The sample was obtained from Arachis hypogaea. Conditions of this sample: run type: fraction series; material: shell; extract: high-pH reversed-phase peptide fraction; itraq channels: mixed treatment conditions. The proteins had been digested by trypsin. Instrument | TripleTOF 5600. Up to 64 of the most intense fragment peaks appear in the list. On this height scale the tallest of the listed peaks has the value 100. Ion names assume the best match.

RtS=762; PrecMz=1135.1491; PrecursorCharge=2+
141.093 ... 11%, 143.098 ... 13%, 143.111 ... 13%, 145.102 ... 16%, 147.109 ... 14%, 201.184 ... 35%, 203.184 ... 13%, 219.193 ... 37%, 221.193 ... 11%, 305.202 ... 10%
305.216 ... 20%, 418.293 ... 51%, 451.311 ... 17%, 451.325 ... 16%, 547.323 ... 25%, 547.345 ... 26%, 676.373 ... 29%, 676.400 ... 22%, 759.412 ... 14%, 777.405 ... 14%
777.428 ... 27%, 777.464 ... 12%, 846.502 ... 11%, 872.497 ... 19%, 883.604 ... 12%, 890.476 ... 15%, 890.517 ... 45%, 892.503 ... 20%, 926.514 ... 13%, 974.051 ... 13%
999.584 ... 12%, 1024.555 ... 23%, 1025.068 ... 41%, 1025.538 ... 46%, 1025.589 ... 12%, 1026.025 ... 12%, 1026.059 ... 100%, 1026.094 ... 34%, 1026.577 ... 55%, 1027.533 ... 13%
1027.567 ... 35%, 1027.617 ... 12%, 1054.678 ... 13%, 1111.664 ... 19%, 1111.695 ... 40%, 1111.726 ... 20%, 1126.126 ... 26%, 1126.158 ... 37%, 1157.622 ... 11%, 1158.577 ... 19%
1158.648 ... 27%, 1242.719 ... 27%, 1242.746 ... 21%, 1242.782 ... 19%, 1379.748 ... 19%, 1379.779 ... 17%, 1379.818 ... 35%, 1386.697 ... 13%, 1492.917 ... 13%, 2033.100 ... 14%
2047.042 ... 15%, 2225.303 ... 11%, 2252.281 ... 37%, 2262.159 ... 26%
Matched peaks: b1 = 418.293; b5 = 890.517; y5 = 1111.695; prec-H2O 2+ = 1126.158; y7 = 1379.818; b6 = 1027.567; b3 = 676.373; b4 = 777.428; b7 = 1158.648; b2 = 547.345; y6 = 1242.746; whole tag = 305.216; b5-H2O = 872.497; y1 = 451.325; b4-H2O = 759.412; b10 = 1386.697; y4 = 1054.678; y11 2+ = 926.514; y8 = 1492.917; y2 = 883.604; a6 = 999.584
Proposed peptide: (itraq8)-IEETLHMGGNK(itraq8)K(itraq8) (99%)
Modifications: an iTRAQ 8-plex tag on the N-terminus, an iTRAQ 8-plex tag on K11 and an iTRAQ 8-plex tag on K12 | Formula: C78[13C]21H169N26[15N]3O28S | Mass error: -8.4 ppm | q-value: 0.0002 | Protein's organism: Arachis hypogaea | Observed mass: 2268.284 Da | Order not shown by the fragments: G9-N10